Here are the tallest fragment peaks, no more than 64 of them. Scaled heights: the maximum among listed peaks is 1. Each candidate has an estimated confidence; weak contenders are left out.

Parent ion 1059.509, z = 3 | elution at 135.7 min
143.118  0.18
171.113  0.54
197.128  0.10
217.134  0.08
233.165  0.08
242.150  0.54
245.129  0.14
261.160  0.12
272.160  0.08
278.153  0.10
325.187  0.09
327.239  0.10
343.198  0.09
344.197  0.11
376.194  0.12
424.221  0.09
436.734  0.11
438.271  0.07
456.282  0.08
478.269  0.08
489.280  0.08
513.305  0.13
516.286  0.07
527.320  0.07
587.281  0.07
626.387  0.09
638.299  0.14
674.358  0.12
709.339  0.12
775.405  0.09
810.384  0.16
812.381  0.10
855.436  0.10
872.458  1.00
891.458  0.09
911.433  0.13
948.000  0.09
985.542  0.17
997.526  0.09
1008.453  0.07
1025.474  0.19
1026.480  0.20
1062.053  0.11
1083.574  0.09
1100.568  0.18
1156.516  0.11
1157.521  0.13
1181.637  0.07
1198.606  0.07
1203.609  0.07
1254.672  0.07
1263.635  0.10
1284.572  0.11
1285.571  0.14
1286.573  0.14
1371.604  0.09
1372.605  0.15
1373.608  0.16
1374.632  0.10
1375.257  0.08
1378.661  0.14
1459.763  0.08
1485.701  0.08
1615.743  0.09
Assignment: IFYYIDSLSYTVDAFDYDLPTGQISNR
Estimated confidence: 0.90
Elemental formula: C147H210N32O47 | Share of listed intensity explained: 30% | Protein match: Regucalcin (Rgn, Q03336) | Residues: 164-190 | Measured neutral mass: 3175.505 Da
Identified fragments: y3 376.194, y4 489.280, y6 674.358, y7 775.405, y8 872.458, y8^2+ 436.734, y9 985.542, y10 1100.568, y11 1263.635, y12 1378.661, b2 261.160, b3 424.221, b4 587.281, y8-NH3 855.436, a2 233.165

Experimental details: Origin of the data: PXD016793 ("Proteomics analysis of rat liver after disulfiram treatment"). Material from Rattus norvegicus was analysed. Recorded for this sample: strain: Sprague-Dawley; material: liver; treatment: disulfiram; dose: 100 mg/kg body weight; medium: standard diet; time: 12 weeks. enzyme=trypsin. MS instrument: Q Exactive | fragmentation: HCD.